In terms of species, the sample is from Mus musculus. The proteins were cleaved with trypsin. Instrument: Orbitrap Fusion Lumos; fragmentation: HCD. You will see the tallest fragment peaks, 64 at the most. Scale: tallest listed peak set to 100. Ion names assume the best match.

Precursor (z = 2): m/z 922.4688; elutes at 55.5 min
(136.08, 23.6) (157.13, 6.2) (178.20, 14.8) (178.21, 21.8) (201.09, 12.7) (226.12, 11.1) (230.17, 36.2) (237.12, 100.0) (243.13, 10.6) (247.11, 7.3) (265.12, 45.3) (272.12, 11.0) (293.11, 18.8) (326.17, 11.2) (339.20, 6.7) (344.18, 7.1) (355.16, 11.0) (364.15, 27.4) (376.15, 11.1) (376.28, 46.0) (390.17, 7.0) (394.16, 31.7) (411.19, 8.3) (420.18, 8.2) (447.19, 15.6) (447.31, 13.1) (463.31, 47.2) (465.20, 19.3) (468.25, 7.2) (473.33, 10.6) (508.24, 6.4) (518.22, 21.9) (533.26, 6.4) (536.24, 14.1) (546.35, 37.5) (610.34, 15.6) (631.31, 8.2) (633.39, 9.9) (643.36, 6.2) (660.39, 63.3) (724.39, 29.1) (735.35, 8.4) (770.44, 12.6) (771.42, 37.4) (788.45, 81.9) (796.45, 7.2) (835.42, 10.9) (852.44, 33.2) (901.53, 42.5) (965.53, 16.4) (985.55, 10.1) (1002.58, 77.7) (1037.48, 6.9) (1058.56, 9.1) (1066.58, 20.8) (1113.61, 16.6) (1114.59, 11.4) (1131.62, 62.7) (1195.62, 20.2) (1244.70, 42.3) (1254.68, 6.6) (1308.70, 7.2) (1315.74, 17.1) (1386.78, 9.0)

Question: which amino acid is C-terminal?
Lysine [K].

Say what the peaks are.
136.08: immonium Y, 230.17: intact tag, 237.12: a2, 247.11: b2-H2O, 265.12: b2, 272.12: int. EAA, 326.17: int. LET-H2O, 344.18: int. LET, 364.15: int. YEA, 376.15: b3-H2O, 376.28: y1, 394.16: b3, 447.19: b4-H2O, 463.31: y2, 465.20: b4, 508.24: a5, 518.22: b5-H2O, 536.24: b5, 546.35: y3-CH4SO, 610.34: y3, 631.31: b6-H2O, 660.39: y4-CH4SO, 724.39: y4, 788.45: y5-CH4SO, 835.42: y5-NH3, 852.44: y5, 901.53: y6-CH4SO, 965.53: y6, 1002.58: y7-CH4SO, 1066.58: y7, 1131.62: y8-CH4SO, 1195.62: y8, 1244.70: y9-CH4SO, 1308.70: y9, 1315.74: y10-CH4SO, 1386.78: y11-CH4SO

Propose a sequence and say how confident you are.
TYEAALETIQNM[Oxidation]SK[TMT6plex], probability 0.99

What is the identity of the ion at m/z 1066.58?
m/z 1066.58 is assigned as y7, that is, the last 7 residues (TIQNMSK), charge 1+.

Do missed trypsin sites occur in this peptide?
Missed cleavages: none.

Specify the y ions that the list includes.
y1, y2, y3, y4, y5, y6, y7, y8 and y9.

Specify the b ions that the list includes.
b2, b3, b4 and b5.